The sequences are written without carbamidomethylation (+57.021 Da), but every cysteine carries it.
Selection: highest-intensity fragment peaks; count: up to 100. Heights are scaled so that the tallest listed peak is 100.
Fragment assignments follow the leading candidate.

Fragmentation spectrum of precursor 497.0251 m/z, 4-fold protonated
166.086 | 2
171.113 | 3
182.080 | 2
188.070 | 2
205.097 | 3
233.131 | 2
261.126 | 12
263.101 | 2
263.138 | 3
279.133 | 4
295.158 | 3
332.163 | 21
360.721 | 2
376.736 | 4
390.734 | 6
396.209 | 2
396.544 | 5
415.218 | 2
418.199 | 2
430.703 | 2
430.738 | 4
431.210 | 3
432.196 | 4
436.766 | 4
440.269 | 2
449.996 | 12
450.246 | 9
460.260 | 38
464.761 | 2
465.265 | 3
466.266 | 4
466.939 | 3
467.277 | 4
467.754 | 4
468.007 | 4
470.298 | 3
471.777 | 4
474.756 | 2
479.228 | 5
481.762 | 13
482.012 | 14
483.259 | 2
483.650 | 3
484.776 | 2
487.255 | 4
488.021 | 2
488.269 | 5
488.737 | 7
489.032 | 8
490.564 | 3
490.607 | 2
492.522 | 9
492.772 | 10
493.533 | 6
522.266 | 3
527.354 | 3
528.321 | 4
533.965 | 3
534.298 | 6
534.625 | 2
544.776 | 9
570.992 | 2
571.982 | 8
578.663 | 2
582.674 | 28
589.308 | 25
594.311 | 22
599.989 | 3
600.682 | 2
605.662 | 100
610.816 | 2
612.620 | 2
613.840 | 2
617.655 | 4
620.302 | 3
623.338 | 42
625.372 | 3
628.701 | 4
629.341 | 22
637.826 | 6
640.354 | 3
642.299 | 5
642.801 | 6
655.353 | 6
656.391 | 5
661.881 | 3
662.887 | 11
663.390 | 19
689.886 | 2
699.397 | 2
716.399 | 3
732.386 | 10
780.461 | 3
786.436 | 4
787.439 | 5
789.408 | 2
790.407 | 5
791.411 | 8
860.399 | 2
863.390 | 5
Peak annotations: 182.080 (y1 +Y) | 279.133 (y2 +P) | 589.308 (y5 +PGR) | 295.158 (y5²⁺) | 544.776 (y9²⁺) | 594.311 (y10²⁺ +V) | 396.544 (y10³⁺) | 571.982 (y15³⁺) | 605.662 (y16³⁺ +T) | 629.341 (y17³⁺ +A) | 171.113 (b2 +VA) | 699.397 (b7) | 466.266 (b13³⁺) | 780.461 (b8-H2O) | 390.734 (b8-H2O²⁺) | 440.269 (b9-H2O²⁺) | 689.886 (b13-H2O²⁺) | 492.522 (p-H2O⁴⁺) | 492.772 (p-NH3⁴⁺)
Match: VATLKEGVVDRLDPGRPY (0.99)
Chemical formula: C88H145N25O27; Share of listed intensity explained: 34%; Bonds covered: 9 of 17; Protein: beta-mannosidase (CHLRE_11g478184v5, A0A2K3D8I2); Position in protein: 1163-1180; Order taken from the database: L4-G7, D10-D13, P14-R16

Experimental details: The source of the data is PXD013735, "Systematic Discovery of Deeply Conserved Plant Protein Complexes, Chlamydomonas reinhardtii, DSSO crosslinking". Sample origin: Chlamydomonas reinhardtii. Native lysate fractionated on BioSep SEC-s-4000; fractions crosslinked with 0.5 mM DSSO for 1 h, ultrafiltered, reduced/alkylated, digested with trypsin or chymotrypsin, C18 desalted; Orbitrap Fusion Lumos, 135 min data-dependent MS2 (CID) and MS3 (HCD) crosslink method. Conditions of this sample: run type: fraction series; strain: UTEX 90; material: whole-cell native extract; treatment: DSSO crosslinking (0.5 mM, 1 hour); extract: size exclusion chromatography fraction of native extract; fraction: SEC fraction 19. The proteins underwent chymotrypsin digestion. The measurements used Orbitrap Fusion Lumos as the mass spectrometer and CID for fragmentation.